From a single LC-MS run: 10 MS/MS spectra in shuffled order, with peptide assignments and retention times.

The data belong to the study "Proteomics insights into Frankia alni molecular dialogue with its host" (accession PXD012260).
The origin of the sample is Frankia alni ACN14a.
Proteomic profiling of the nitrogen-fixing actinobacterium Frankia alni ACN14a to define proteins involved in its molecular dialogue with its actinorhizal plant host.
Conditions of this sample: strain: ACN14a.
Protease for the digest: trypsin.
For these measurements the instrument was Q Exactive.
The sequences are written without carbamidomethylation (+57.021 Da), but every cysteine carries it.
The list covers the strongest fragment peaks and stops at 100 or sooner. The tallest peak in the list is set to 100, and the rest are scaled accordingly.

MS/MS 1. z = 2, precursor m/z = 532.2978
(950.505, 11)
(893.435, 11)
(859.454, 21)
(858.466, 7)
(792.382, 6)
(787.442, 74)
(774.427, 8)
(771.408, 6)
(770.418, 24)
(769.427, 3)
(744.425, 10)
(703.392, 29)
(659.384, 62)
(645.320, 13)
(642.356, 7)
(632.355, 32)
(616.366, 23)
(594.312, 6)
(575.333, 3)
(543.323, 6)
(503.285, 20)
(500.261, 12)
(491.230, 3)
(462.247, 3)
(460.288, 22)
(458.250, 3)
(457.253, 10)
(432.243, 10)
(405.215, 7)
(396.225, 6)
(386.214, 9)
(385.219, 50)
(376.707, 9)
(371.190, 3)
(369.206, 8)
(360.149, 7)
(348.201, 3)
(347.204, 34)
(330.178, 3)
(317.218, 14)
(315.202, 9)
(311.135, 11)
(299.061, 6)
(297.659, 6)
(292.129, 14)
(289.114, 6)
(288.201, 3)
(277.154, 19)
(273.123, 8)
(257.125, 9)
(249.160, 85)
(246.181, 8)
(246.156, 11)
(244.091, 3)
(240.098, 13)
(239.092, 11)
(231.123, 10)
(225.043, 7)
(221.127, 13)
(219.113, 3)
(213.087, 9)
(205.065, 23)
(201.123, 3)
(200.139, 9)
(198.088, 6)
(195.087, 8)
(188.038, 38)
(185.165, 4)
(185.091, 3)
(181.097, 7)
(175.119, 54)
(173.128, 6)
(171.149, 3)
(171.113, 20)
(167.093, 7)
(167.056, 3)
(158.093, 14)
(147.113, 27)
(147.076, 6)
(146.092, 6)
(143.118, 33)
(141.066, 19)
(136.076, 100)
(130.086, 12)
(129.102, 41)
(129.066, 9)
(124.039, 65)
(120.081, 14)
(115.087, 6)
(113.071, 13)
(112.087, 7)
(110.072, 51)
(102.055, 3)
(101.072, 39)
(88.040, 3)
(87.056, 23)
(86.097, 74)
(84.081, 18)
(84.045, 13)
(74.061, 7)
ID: LYQQAITAR
Confidence: confident, 99%
Close rivals: nothing close
Matched peaks:
175.119	y1
246.156	y2
347.204	y3
460.288	y4
659.384	y6
787.442	y7
950.505	y8
277.154	b2
405.215	b3
158.093	y1-NH3
330.178	y3-NH3
642.356	y6-NH3
769.427	y7-H2O
770.418	y7-NH3
385.219	y7-H2O++
249.160	a2
74.061	imm. T
84.045	imm. Q-NH3
86.097	imm. L/I
101.072	imm. Q
112.087	imm. R-NH3
136.076	imm. Y
Probable second peptide in the scan: GM[Oxidation]NQLADAVK (2+, m/z 531.77): y1 147.113, b2 205.065, y2 246.181, y3 317.218, y4 432.243, y5 503.285, y6 616.366, y7 744.425, y8 858.466
Retention time: 25.6 min

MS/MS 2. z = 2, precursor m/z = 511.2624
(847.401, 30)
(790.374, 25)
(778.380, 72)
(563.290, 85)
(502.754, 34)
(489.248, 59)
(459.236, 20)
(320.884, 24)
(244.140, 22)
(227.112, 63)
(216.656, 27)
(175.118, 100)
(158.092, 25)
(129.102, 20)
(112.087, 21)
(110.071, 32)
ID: SRNTPYAGR
Confidence: confident, 99%
Close rivals: nothing close
Matched peaks:
175.118	y1
563.290	y5
778.380	y7
244.140	b2
790.374	b7
847.401	b8
158.092	y1-NH3
227.112	b2-NH3
112.087	imm. R-NH3
Retention time: 8.2 min

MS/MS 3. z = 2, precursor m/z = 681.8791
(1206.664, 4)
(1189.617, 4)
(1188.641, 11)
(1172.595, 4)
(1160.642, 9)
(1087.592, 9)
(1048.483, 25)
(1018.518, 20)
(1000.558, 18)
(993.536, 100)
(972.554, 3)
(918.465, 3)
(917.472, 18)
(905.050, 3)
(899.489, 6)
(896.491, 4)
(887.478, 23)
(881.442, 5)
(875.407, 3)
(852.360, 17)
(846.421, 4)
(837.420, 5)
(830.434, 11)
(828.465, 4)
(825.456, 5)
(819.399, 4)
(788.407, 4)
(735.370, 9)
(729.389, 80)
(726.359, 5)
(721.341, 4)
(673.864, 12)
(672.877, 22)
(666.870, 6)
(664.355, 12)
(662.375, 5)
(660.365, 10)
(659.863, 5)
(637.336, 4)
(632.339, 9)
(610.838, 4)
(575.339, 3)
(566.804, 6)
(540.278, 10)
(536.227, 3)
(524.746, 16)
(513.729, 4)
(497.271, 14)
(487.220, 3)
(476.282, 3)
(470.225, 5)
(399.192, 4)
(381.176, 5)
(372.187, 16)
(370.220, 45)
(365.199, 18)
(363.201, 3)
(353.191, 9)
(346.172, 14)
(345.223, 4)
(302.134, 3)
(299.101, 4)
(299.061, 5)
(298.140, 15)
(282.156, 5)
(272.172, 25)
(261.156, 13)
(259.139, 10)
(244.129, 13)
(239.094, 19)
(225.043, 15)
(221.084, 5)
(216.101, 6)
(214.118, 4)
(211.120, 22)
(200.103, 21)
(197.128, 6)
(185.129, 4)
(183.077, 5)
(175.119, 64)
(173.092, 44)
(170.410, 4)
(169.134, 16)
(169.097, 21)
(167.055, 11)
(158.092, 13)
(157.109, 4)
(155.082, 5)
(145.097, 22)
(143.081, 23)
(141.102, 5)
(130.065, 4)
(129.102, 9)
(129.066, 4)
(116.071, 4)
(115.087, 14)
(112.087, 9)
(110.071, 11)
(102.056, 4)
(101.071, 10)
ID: AAARPAYSVLSTR
Confidence: confident, 99%
Close rivals: nothing close
Matched peaks:
175.119	y1
363.201	y3
476.282	y4
662.375	y6
825.456	y7
896.491	y8
993.536	y9
497.271	y9++
610.838	y11++
143.081	b2
214.118	b3
370.220	b4
788.407	b8
887.478	b9
1000.558	b10
1087.592	b11
1188.641	b12
157.109	y1-H2O
158.092	y1-NH3
259.139	y2-NH3
346.172	y3-NH3
566.804	y10-NH3++
353.191	b4-NH3
115.087	a2
1160.642	a12
672.877	parent-H2O++
112.087	imm. R-NH3
Retention time: 27.2 min

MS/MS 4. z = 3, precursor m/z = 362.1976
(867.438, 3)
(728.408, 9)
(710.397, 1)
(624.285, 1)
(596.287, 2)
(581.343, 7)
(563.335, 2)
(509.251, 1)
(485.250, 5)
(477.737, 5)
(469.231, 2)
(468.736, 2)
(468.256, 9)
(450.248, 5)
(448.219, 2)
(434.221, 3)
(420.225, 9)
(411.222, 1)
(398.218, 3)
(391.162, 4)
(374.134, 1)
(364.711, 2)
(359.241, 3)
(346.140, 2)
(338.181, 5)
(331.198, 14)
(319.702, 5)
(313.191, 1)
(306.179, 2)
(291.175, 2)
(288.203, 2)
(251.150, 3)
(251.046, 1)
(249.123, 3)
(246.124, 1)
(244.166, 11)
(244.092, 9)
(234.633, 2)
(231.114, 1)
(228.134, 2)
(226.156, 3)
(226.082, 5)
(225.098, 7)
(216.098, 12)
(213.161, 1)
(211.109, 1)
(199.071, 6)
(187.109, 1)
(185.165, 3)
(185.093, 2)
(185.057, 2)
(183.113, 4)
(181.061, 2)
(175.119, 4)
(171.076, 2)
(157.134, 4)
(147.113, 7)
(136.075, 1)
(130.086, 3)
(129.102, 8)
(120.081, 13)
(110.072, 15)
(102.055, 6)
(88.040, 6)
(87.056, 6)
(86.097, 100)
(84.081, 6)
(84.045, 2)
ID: INEFLHSPK
Confidence: confident, 99%
Close rivals: nothing close
Matched peaks:
147.113	y1
244.166	y2
331.198	y3
468.256	y4
234.633	y4++
581.343	y5
291.175	y5++
728.408	y6
364.711	y6++
228.134	b2
129.102	y1-H2O
130.086	y1-NH3
226.156	y2-H2O
313.191	y3-H2O
450.248	y4-H2O
563.335	y5-H2O
710.397	y6-H2O
420.225	y7-H2O++
477.737	y8-NH3++
211.109	b2-NH3
185.093	int. SP
216.098	int. NE-CO
225.098	int. HS
226.082	int. NE-H2O
244.092	int. NE
251.150	int. LH
338.181	int. LHS
391.162	int. NEF
398.218	int. FLH
485.250	int. FLHS
84.045	imm. E-H2O
84.081	imm. K-NH3
86.097	imm. L/I
87.056	imm. N
102.055	imm. E
110.072	imm. H
120.081	imm. F
Retention time: 25.9 min

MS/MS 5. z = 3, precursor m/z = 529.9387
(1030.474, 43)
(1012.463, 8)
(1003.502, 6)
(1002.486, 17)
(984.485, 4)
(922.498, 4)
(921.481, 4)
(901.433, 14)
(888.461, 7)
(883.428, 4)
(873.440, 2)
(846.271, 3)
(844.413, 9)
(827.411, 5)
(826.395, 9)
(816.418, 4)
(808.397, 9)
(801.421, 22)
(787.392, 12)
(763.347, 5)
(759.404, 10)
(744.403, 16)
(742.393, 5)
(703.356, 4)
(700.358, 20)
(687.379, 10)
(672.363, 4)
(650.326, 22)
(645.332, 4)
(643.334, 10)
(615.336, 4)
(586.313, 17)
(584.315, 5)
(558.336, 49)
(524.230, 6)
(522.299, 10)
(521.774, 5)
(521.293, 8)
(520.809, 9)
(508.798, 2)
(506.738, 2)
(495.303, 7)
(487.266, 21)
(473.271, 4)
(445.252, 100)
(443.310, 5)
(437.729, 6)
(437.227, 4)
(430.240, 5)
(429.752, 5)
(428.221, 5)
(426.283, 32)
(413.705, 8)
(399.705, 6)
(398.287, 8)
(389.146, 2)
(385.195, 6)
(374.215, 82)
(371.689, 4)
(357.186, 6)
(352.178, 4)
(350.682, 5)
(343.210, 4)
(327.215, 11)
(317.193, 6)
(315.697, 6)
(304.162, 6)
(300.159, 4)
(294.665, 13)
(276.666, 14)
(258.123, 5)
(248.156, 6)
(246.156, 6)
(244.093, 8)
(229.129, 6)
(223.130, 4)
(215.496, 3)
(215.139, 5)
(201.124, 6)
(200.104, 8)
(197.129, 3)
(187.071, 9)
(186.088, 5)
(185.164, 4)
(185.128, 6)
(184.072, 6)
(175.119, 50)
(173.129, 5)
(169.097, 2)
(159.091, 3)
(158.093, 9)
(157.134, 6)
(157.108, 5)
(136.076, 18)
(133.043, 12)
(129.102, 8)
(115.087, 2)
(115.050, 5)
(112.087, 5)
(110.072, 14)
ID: RVAVCGGSGGELAGAAR
Confidence: confident, 99%
Close rivals: nothing close
Matched peaks:
175.119	y1
246.156	y2
317.193	y3
374.215	y4
445.252	y5
223.130	y5++
558.336	y6
687.379	y7
744.403	y8
801.421	y9
888.461	y10
327.215	b3
426.283	b4
586.313	b5
643.334	b6
700.358	b7
350.682	b7++
787.392	b8
844.413	b9
901.433	b10
1030.474	b11
157.108	y1-H2O
158.093	y1-NH3
229.129	y2-NH3
357.186	y4-NH3
428.221	y5-NH3
984.485	y12-H2O
385.195	b8-H2O++
826.395	b9-H2O
413.705	b9-H2O++
883.428	b10-H2O
1012.463	b11-H2O
506.738	b11-H2O++
398.287	a4
615.336	a6
672.363	a7
816.418	a9
873.440	a10
1002.486	a11
115.050	int. GG
157.134	int. LA-CO
185.128	int. LA
187.071	int. GE
200.104	int. AGA
244.093	int. GGE
112.087	imm. R-NH3
133.043	imm. C(cam)
Probable second peptide in the scan: VIHTSSGGSIYGSPAR (3+, m/z 530.27): y3 343.210, y4 430.240, y5 487.266, y6 650.326
Retention time: 21.7 min

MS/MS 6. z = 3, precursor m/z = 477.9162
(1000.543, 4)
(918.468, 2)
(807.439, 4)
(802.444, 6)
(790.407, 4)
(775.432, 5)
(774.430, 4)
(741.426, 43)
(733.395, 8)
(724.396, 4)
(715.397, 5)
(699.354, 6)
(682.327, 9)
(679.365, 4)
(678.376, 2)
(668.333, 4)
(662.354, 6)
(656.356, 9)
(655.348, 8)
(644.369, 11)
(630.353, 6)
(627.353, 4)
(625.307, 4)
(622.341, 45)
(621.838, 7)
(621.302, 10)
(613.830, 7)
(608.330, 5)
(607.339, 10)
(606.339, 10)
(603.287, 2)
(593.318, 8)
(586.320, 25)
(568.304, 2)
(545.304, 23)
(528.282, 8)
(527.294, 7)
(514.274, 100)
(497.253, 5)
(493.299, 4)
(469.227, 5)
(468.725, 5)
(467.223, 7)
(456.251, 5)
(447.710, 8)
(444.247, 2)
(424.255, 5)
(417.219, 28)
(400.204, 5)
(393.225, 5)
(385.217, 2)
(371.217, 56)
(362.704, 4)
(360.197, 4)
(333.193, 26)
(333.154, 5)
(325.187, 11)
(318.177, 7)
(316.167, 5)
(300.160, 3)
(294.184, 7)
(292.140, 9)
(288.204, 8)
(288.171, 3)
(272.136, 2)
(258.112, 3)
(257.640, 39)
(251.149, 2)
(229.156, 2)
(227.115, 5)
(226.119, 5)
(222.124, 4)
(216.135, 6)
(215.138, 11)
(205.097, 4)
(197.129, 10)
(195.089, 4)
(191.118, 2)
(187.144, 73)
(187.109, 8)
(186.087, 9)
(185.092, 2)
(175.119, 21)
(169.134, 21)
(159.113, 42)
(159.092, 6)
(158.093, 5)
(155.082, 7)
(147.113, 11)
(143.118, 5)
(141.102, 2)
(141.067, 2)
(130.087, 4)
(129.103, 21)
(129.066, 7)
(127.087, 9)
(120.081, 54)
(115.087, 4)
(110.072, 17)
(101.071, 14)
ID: SKIDAAFGQPGANR
Confidence: confident, 99%
Close rivals: nothing close
Matched peaks:
175.119	y1
360.197	y3
417.219	y4
514.274	y5
257.640	y5++
699.354	y7
216.135	b2
444.247	b4
586.320	b6
733.395	b7
790.407	b8
918.468	b9
158.093	y1-NH3
272.136	y2-NH3
497.253	y5-NH3
625.307	y6-NH3
682.327	y7-NH3
568.304	b6-H2O
226.119	int. PGA
333.154	int. FGQ
101.071	imm. Q
120.081	imm. F
Probable second peptide in the scan: TIPVQVNGK (2+, m/z 478.28): y1 147.113, b2 215.138, y3 318.177, y5 545.304, y6 644.369, y7 741.426
Retention time: 25.1 min

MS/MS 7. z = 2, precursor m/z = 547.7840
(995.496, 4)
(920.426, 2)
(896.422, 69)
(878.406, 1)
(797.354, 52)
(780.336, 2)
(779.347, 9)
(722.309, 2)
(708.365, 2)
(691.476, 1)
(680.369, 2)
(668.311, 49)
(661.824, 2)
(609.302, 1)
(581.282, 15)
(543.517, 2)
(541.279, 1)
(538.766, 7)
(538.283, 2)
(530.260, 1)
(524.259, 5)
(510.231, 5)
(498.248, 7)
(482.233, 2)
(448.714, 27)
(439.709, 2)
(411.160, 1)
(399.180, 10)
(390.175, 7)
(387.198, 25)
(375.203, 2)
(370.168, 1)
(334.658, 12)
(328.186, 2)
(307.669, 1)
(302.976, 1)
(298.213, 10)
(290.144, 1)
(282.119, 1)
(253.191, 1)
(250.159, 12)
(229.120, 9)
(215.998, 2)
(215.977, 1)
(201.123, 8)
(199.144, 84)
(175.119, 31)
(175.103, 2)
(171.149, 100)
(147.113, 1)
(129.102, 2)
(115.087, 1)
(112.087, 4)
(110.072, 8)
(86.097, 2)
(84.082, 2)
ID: VVVESGHPDR
Confidence: confident, 99%
Close rivals: nothing close
Matched peaks:
175.119	y1
290.144	y2
387.198	y3
524.259	y4
581.282	y5
668.311	y6
334.658	y6++
797.354	y7
399.180	y7++
896.422	y8
448.714	y8++
995.496	y9
498.248	y9++
199.144	b2
298.213	b3
708.365	b7
370.168	y3-NH3
779.347	y7-H2O
390.175	y7-H2O++
878.406	y8-H2O
439.709	y8-H2O++
171.149	a2
680.369	a7
201.123	int. VE-CO
229.120	int. VE
282.119	int. SGH
328.186	int. VVE
411.160	int. ESGH
110.072	imm. H
112.087	imm. R-NH3
Retention time: 10.7 min

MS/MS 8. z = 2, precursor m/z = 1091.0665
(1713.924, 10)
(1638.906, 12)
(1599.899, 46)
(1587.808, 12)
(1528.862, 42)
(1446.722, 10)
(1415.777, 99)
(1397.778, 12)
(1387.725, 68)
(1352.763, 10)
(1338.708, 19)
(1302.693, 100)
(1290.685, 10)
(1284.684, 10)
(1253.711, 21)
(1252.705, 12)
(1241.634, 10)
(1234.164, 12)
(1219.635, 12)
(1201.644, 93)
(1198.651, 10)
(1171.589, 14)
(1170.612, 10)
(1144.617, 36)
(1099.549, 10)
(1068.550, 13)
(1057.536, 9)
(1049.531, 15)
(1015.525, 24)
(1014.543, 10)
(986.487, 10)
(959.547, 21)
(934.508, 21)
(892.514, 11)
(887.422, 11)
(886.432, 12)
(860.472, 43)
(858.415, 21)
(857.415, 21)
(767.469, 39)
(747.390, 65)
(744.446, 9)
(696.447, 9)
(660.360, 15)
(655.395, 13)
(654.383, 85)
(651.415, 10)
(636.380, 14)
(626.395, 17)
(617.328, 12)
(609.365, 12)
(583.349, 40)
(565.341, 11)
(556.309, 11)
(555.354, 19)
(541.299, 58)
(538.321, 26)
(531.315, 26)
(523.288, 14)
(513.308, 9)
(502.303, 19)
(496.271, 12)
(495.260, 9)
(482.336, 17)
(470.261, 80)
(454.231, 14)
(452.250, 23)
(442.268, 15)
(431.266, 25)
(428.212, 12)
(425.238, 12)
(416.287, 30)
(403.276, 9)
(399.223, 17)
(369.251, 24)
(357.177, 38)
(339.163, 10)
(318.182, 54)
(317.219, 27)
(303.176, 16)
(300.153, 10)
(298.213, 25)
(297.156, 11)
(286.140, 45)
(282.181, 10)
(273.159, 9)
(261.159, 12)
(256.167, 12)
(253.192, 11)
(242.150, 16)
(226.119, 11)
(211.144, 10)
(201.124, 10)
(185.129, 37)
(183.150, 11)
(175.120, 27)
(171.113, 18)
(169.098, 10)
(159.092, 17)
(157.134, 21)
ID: AVFLYAEPAGIDGFLDAAAAAK
Confidence: confident, 99%
Close rivals: nothing close
Matched peaks:
502.303	y6
617.328	y7
934.508	y10
1049.531	y11
1219.635	y13
1290.685	y14
1387.725	y15
1587.808	y17
171.113	b2
318.182	b3
431.266	b4
201.124	y2-NH3
1144.617	y12-H2O
1201.644	y13-H2O
Probable second peptide in the scan: AILGDIAILTGGQVISEDVGLK (2+, m/z 1091.62): b2 185.129, b3 298.213, y3 317.219, y4 416.287, b5 470.261, y5 531.315, b6 583.349, b7 654.383, y6 660.360, y7 747.390, b8 767.469, y8 860.472, y9 959.547, y13 1302.693, y14 1415.777, y15 1528.862, y16 1599.899
Retention time: 60.1 min

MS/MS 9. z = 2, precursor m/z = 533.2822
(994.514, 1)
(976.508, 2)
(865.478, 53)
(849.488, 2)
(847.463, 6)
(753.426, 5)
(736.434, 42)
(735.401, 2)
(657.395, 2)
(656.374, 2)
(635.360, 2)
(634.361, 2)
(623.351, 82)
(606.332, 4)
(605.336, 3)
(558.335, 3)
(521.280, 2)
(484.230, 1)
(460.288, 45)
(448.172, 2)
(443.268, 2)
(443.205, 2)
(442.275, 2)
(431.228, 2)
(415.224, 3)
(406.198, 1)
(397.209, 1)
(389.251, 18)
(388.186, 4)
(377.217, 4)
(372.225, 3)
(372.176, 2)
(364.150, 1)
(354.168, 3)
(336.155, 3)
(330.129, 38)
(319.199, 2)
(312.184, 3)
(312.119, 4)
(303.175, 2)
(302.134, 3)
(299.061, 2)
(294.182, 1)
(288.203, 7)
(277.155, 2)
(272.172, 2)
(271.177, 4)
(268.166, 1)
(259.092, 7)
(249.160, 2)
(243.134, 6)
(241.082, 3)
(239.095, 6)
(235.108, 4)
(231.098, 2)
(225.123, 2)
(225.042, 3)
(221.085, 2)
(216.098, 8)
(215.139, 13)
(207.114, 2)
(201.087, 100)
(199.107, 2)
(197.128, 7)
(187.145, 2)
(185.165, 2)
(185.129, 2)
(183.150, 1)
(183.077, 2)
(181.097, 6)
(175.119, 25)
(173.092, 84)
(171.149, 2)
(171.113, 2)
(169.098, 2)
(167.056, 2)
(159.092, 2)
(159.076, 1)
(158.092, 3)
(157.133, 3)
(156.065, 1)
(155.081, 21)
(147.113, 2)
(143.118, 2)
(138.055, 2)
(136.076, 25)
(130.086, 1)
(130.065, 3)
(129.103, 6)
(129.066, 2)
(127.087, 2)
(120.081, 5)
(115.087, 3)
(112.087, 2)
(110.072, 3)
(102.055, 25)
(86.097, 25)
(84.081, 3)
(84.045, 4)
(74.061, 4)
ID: AEELYATLR
Confidence: confident, 99%
Close rivals: nothing close
Matched peaks:
175.119	y1
288.203	y2
389.251	y3
460.288	y4
623.351	y5
736.434	y6
865.478	y7
994.514	y8
201.087	b2
330.129	b3
158.092	y1-NH3
271.177	y2-NH3
372.225	y3-NH3
442.275	y4-H2O
605.336	y5-H2O
303.175	y5-H2O++
847.463	y7-H2O
976.508	y8-H2O
183.077	b2-H2O
312.119	b3-H2O
173.092	a2
302.134	a3
187.145	int. TL-CO
197.128	int. TL-H2O
207.114	int. YA-CO
215.139	int. TL
225.123	int. EL-H2O
231.098	int. EE-CO
235.108	int. YA
241.082	int. EE-H2O
243.134	int. EL
249.160	int. LY-CO
259.092	int. EE
277.155	int. LY
336.155	int. YAT
354.168	int. EEL-H2O
372.176	int. EEL
388.186	int. ELY-H2O
406.198	int. ELY
74.061	imm. T
84.045	imm. E-H2O
86.097	imm. L/I
102.055	imm. E
112.087	imm. R-NH3
136.076	imm. Y
Retention time: 37.2 min

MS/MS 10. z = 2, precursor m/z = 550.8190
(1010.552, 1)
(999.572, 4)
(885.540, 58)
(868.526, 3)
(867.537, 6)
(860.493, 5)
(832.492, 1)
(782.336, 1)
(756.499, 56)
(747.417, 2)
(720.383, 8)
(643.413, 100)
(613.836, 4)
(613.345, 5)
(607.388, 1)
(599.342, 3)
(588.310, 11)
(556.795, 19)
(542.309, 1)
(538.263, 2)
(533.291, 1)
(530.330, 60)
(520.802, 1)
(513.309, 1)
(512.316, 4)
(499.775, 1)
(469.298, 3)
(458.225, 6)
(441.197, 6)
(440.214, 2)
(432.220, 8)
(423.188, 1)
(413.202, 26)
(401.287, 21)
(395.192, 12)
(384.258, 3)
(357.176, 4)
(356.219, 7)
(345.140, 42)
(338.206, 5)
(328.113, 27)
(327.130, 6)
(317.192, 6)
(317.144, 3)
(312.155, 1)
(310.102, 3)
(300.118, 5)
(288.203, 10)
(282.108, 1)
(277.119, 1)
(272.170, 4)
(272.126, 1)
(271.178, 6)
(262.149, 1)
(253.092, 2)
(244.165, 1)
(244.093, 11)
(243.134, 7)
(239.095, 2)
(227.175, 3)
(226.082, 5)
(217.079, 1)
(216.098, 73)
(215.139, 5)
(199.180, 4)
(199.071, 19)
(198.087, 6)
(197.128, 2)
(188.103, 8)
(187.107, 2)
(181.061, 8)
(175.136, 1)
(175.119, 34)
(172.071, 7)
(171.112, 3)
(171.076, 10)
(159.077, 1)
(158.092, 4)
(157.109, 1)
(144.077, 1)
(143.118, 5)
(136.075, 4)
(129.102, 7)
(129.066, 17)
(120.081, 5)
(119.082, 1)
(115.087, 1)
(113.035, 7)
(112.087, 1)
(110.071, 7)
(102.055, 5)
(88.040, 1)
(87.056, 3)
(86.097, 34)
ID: TNELIELLR
Confidence: confident, 99%
Close rivals: nothing close
Matched peaks:
175.119	y1
288.203	y2
401.287	y3
530.330	y4
643.413	y5
756.499	y6
885.540	y7
216.098	b2
345.140	b3
458.225	b4
157.109	y1-H2O
158.092	y1-NH3
271.178	y2-NH3
384.258	y3-NH3
512.316	y4-H2O
867.537	y7-H2O
198.087	b2-H2O
199.071	b2-NH3
327.130	b3-H2O
328.113	b3-NH3
440.214	b4-H2O
441.197	b4-NH3
188.103	a2
317.144	a3
542.309	parent-NH3++
199.180	int. LI-CO
215.139	int. EL-CO
226.082	int. NE-H2O
227.175	int. LI
243.134	int. EL
244.093	int. NE
338.206	int. ELI-H2O
356.219	int. ELI
357.176	int. NEL
469.298	int. LIEL
86.097	imm. L/I
87.056	imm. N
102.055	imm. E
112.087	imm. R-NH3
Retention time: 55.0 min